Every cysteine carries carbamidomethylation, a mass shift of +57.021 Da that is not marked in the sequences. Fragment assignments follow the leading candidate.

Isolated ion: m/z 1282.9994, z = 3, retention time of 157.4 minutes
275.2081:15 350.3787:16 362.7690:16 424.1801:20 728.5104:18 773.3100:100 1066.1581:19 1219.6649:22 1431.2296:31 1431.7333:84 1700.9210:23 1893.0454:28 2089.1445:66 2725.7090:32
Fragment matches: 275.2081 is y2 +KK, 1219.6649 is y10, 1893.0454 is y17, 2089.1445 is y19 +PV, 1431.2296 is y27^2+, 424.1801 is internal PPGGD, 1431.7333 is y27^2+ iso1
Candidates:
1. EGSVSIVGAVSPPGGDFSDPVTSATLSIVQVFWGLDKK 0.60
Observed mass: 3845.976 Da

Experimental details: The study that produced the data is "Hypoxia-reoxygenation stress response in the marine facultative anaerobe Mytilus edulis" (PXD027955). Biological source: Mytilus edulis. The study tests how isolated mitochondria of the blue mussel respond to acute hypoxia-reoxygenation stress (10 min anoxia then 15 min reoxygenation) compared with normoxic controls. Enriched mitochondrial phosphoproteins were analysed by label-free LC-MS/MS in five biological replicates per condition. Digested with trypsin. Spectra were acquired on Q Exactive.